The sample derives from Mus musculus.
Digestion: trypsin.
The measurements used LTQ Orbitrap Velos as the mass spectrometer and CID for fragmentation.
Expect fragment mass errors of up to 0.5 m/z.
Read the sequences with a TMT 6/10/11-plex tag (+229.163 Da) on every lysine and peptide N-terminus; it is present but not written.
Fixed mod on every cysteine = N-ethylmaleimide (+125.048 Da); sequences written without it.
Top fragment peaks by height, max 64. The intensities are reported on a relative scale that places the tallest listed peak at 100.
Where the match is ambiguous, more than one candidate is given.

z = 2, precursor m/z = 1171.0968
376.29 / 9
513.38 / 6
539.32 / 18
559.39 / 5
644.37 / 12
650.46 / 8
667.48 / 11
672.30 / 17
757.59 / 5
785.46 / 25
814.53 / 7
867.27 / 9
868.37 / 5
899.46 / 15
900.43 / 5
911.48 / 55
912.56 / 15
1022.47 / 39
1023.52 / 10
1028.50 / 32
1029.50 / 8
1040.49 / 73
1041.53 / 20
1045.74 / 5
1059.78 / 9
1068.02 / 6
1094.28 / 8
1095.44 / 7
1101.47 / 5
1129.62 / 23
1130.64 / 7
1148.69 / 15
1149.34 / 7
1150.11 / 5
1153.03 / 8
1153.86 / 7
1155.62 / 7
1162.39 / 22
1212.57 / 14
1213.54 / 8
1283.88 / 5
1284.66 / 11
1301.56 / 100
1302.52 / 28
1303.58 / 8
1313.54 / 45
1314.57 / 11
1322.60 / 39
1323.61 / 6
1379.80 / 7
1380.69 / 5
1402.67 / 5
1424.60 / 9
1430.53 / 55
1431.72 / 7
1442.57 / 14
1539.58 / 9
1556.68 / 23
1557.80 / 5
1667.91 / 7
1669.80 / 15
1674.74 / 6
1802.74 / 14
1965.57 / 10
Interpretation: TCLLNETGDEPFQYK
Confidence in the match: almost certain, 99%
Modifications: only the fixed ones | Formula: C99[13C]8H163N21[15N]2O33S | Calculated mass: 2340.1713 Da | Precursor mass error: +3.3 ppm | Share of listed intensity explained: 78% | Backbone bonds with an ion: 13 of 14 | Measured neutral mass: 2340.179 Da | Order not shown by the fragments: T1-C2
Explained peaks: y1 376.29, y2 539.32, b2 559.39, a3 644.37, y3-NH3 650.46, y3 667.48, b3 672.30, b4 785.46, y4 814.53, b5 899.46, b5 isotope 900.43, y5 911.48, y5 isotope 912.56, y6-H2O 1022.47, b6 1028.50, b6 isotope 1029.50, y6 1040.49, y6 isotope 1041.53, a7 1101.47, b7 1129.62, b7 isotope 1130.64, y7 1155.62, y8 1212.57, y8 isotope 1213.54, b9-NH3 1284.66, b9 1301.56, b9 isotope 1302.52, y9 1313.54, y9 isotope 1314.57, a10 1402.67, y10-H2O 1424.60, b10 1430.53, b10 isotope 1431.72, y10 1442.57, y11-NH3 1539.58, y11 1556.68, y11 isotope 1557.80, y12 1669.80, b12 1674.74, b13 1802.74